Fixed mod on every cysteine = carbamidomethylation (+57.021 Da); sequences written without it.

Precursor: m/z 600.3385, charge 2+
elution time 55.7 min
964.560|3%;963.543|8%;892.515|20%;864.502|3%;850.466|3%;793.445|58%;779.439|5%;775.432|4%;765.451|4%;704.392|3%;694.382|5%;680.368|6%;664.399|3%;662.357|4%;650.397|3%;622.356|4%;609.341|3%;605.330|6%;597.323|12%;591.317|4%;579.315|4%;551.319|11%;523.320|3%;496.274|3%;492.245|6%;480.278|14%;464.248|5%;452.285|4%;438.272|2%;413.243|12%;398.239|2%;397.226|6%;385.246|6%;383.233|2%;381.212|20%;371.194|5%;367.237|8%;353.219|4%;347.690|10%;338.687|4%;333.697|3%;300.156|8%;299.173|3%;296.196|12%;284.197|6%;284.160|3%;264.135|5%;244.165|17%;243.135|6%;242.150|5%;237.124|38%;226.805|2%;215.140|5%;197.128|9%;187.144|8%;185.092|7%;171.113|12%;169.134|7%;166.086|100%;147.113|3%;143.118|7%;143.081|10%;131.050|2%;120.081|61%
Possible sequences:
1. LGIEPSPVVAAF | 99%
Modifications: none
Theoretical neutral mass: 1198.6598 Da
Intensity explained: 74%
Bonds covered: 9 of 11
Precursor neutral mass: 1198.662 Da
Termini: one end was not made by the enzyme
Order not shown by the fragments: L1-G2, P5-S6
Interpreted peaks:
imm F 120.081
internal AA 143.081
a(2) 143.118
y(1) 166.086
internal PV-CO 169.134
b(2) 171.113
internal PS 185.092
internal PV 197.128
internal IE-CO 215.140
y(2) 237.124
internal VAA 242.150
internal IE 243.135
internal SPV 284.160
b(3) 284.197
internal PVV 296.196
internal GIE 300.156
internal PVVA 367.237
internal PSPV 381.212
a(4) 385.246
b(4) 413.243
internal PVVAA 438.272
internal PSPVVA 551.319
b(6)-H2O 579.315
b(6) 597.323
b(7) 694.382
a(8) 765.451
b(8)-H2O 775.432
b(8) 793.445
b(9) 892.515
b(10) 963.543

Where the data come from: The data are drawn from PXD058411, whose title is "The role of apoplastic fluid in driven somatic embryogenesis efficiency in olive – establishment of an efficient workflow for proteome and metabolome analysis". Biological source: Olea europaea subsp. europaea. Recorded for this sample: strain: cultivar Galega vulgar, embryogenic line; material: conditioned culture medium (secretome). The peptides result from digestion with trypsin. Instrument of acquisition: Orbitrap Exploris 240.